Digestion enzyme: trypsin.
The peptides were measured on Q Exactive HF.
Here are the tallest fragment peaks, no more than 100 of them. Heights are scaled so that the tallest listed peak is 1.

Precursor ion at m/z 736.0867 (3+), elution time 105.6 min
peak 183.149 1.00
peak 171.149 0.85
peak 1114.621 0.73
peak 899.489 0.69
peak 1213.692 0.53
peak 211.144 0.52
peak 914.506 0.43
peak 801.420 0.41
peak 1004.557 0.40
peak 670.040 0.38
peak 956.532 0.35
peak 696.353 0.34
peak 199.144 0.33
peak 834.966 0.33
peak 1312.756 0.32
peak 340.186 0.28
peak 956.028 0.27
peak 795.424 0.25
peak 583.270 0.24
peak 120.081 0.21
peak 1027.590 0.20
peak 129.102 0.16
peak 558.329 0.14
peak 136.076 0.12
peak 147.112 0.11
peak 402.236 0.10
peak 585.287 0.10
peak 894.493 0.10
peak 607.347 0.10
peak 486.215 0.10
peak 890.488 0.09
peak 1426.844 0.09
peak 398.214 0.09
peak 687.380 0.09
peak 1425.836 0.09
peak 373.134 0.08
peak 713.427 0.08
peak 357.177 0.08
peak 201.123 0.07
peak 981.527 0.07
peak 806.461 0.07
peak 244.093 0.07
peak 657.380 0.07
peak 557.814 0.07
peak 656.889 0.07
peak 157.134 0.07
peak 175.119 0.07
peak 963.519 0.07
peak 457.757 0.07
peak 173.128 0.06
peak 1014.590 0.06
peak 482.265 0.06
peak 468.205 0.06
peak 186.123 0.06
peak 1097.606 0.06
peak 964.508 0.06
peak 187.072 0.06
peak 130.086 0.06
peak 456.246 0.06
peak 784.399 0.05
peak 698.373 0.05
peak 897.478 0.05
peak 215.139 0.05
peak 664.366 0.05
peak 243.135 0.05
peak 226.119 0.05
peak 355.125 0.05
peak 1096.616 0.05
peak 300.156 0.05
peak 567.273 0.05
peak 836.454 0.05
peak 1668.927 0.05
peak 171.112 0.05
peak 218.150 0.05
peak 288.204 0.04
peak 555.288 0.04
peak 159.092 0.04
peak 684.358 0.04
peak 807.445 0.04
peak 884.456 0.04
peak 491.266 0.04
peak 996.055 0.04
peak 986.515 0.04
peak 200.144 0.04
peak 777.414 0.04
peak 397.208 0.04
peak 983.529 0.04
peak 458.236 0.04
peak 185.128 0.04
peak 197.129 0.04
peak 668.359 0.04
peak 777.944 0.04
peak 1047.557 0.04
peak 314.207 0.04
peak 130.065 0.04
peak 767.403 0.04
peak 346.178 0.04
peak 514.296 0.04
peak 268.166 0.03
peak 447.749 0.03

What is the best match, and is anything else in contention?
VVPLEGGEIVVSLLNERPSAK
Est. probability: 0.99
Alternatives: -

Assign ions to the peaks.
  147.112 y1+
  218.150 y2+
  402.236 y4+
  687.380 y6+
  801.420 y7+
  914.506 y8+
  457.757 y8++
  1027.590 y9+
  514.296 y9++
  1114.621 y10+
  557.814 y10++
  1213.692 y11+
  607.347 y11++
  1312.756 y12+
  1425.836 y13+
  713.427 y13++
  777.944 y14++
  806.461 y15++
  1668.927 y16+
  834.966 y16++
  899.489 y17++
  956.028 y18++
  1004.557 y19++
  670.040 y19+++
  199.144 b2+
  894.493 b9+
  129.102 y1-H2O+
  130.086 y1-NH3+
  201.123 y2-NH3+
  784.399 y7-NH3+
  897.478 y8-NH3+
  1096.616 y10-H2O+
  890.488 y17-H2O++
  171.149 a2+
  183.149 int. PL-CO
  187.072 int. EG
  197.129 int. VP
  211.144 int. PL
  215.139 int. LE-CO
  243.135 int. LE
  244.093 int. NE
  300.156 int. LEG
  314.207 int. SLL
  340.186 int. PLE
  357.177 int. LNE
  373.134 int. EGGE
  397.208 int. PLEG
  583.270 int. PLEGGE
  956.532 y18++ isotope
  1426.844 y13+ isotope